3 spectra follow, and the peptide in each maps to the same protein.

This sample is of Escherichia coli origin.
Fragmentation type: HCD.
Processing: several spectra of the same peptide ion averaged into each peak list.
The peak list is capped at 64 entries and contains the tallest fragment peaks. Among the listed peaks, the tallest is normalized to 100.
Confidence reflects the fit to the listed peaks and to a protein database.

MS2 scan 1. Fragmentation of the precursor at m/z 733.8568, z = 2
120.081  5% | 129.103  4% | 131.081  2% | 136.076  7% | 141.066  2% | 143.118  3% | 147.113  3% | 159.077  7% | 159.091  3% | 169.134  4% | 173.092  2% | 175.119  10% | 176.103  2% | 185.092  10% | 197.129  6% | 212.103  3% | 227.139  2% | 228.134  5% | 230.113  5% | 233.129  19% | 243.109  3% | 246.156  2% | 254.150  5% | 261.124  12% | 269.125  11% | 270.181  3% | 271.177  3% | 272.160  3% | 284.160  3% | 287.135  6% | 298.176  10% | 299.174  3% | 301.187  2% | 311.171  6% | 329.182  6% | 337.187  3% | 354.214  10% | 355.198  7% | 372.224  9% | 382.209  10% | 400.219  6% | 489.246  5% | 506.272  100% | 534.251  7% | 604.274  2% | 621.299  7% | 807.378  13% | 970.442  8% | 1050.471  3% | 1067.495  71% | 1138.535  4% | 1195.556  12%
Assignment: TGLGAPYWDPYAR (confidence 0.99)
Fragment annotation: a2 = 131.081, imm(Y) = 136.076, b2-H2O = 141.066, b2 = 159.077, imm(W) = 159.091, y1 = 175.119, internal GLG = 228.134, internal PY-CO = 233.129, y2 = 246.156, b3-H2O = 254.150, internal PY = 261.124, b3 = 272.160, internal GLGA = 299.174, a4 = 301.187, b4-H2O = 311.171, b4 = 329.182, a5 = 372.224, b5-H2O = 382.209, b5 = 400.219, y4-NH3 = 489.246, y4 = 506.272, y8²⁺ = 534.251, y5-NH3 = 604.274, y5 = 621.299, y6 = 807.378, y7 = 970.442, y8-NH3 = 1050.471, y8 = 1067.495, y9 = 1138.535, y10 = 1195.556

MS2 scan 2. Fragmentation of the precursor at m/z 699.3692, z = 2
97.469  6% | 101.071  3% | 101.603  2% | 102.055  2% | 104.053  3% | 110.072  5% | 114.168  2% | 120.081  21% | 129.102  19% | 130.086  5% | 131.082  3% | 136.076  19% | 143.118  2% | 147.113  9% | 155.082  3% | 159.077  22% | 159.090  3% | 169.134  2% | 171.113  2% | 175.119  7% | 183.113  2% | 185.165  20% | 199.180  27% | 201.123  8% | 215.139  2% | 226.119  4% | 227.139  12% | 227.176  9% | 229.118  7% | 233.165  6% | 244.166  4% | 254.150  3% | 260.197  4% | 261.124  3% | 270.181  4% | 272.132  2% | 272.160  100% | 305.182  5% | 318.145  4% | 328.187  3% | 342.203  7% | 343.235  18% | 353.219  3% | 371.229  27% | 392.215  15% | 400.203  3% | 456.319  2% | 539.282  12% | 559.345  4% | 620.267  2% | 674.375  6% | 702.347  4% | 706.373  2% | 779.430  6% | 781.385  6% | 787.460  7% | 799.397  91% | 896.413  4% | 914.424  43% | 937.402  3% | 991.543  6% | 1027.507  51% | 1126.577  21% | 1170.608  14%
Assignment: TGLVIDPYFSGTK (confidence 0.99)
Fragment annotation: imm(F) = 120.081, y1-H2O = 129.102, y1-NH3 = 130.086, a2 = 131.082, imm(Y) = 136.076, internal GL-CO = 143.118, y1 = 147.113, b2 = 159.077, internal GL = 171.113, internal ID-CO = 201.123, internal ID = 229.118, a3 = 244.166, b3-H2O = 254.150, internal PY = 261.124, internal GLV = 270.181, b3 = 272.160, y3 = 305.182, internal VID = 328.187, a4 = 343.235, b4-H2O = 353.219, b4 = 371.229, y4 = 392.215, y7²⁺ = 400.203, y5 = 539.282, y6 = 702.347, y7-H2O = 781.385, y7 = 799.397, y8-H2O = 896.413, y8 = 914.424, y9 = 1027.507, y10 = 1126.577

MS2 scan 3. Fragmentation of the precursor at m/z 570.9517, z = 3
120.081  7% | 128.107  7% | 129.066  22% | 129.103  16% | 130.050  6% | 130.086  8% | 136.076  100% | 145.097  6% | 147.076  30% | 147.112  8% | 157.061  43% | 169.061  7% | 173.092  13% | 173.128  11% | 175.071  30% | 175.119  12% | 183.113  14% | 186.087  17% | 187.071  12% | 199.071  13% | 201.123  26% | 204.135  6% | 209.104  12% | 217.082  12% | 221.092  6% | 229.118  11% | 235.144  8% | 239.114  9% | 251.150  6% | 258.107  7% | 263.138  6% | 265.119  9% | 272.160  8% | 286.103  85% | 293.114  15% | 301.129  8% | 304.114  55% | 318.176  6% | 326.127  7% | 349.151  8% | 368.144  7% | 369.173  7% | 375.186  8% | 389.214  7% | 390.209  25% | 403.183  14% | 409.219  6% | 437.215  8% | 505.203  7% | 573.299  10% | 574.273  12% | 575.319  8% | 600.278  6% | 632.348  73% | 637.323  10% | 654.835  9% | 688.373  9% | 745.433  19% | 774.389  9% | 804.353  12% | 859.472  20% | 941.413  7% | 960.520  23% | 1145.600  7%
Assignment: SSEVYGQTNIGGKGGTR (confidence 0.99)
Fragment annotation: imm(Y) = 136.076, a2 = 147.076, b2-H2O = 157.061, b2 = 175.071, y1 = 175.119, internal GQ = 186.087, internal SE-H2O = 199.071, internal EV-CO = 201.123, internal SE = 217.082, internal YG = 221.092, internal EV = 229.118, internal VY-CO = 235.144, internal VY = 263.138, b3-H2O = 286.103, b3 = 304.114, internal YGQ = 349.151, a4 = 375.186, y4 = 390.209, b4 = 403.183, y12²⁺ = 573.299, y7 = 632.348, y13²⁺ = 654.835, y8 = 745.433, y9 = 859.472, y10 = 960.520, y12 = 1145.600

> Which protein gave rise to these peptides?
Glycerol kinase (glpK, P0A6F3).

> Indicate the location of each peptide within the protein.
TGLVIDPYFSGTK (129-141), SSEVYGQTNIGGKGGTR (221-237), TGLGAPYWDPYAR (350-362).

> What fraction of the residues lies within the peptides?
Covered: 43 of 502 residues = 9%.